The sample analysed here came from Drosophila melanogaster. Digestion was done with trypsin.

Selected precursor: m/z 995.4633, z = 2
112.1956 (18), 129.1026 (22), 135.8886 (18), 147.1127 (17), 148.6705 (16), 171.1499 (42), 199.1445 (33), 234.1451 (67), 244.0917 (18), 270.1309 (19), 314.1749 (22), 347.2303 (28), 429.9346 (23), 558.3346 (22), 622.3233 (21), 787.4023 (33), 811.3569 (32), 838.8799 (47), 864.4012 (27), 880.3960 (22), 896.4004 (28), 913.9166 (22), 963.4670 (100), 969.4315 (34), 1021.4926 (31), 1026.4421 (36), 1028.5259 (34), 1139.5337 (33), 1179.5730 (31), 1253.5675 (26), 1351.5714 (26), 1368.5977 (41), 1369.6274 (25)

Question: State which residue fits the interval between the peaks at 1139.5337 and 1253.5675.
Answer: The gap amounts to 114.0338; the matching residue is asparagine (N) at residue mass 114.0429.

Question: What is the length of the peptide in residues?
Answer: 19 residues in total.

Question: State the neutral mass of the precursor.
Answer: The expression (m/z − 1.00728) × 2 evaluates to 1988.912 Da.

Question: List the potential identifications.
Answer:
1. VVDSGTDHSAGINDM[Oxidation]QLSK (prob. 0.99)

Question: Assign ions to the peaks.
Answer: {"y1-H2O": 129.1026, "y1": 147.1127, "a2": 171.1499, "b2": 199.1445, "y2": 234.1451, "b3": 314.1749, "y3": 347.2303, "y5": 622.3233, "b8": 811.3569, "y16++": 838.8799, "y17-CH4SO++": 864.4012, "b9-H2O": 880.3960, "y17++": 896.4004, "p-CH4SO++": 963.4670, "b10": 969.4315, "y9": 1021.4926, "b11": 1026.4421, "b12": 1139.5337, "y11": 1179.5730, "b13": 1253.5675, "b14-NH3": 1351.5714, "b14": 1368.5977}